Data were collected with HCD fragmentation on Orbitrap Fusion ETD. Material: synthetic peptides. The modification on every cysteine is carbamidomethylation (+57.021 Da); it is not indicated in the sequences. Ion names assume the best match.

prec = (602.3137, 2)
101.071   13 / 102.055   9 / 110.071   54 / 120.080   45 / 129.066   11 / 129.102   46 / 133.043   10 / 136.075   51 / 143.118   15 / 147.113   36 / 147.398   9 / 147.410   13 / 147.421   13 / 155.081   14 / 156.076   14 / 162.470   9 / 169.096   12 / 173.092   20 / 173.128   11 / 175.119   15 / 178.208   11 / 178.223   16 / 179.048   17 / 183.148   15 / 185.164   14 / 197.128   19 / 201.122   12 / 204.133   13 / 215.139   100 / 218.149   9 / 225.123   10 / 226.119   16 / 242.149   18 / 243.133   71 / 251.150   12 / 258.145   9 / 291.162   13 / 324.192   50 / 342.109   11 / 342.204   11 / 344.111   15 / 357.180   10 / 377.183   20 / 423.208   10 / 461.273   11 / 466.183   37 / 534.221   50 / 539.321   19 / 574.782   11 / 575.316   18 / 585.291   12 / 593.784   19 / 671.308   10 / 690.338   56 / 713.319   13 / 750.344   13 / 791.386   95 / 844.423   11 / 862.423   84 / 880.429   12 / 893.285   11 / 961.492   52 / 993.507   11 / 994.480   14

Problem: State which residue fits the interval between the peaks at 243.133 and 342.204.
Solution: The gap equals 99.071 and corresponds to valine (V), which has a residue mass of 99.068.

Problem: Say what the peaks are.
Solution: 147.113 (y1 +K) | 204.133 (y2 +G) | 291.162 (y3 +S) | 461.273 (y5 +GL) | 575.316 (y7 +GG) | 690.338 (y8 +D) | 791.386 (y9 +T) | 862.423 (y10 +A) | 961.492 (y11 +V) | 243.133 (b2 +EI) | 342.204 (b3 +V) | 129.102 (y1-H2O) | 844.423 (y10-H2O) | 423.208 (y10-NH3++) | 225.123 (b2-H2O) | 324.192 (b3-H2O) | 102.055 (a1) | 215.139 (a2) | 155.081 (int. AT-H2O) | 173.092 (int. AT) | 173.128 (int. LS-CO) | 201.122 (int. LS) | 258.145 (int. GLS)

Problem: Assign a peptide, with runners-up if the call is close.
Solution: EIVATDGGGLSGK
Match probability: 99%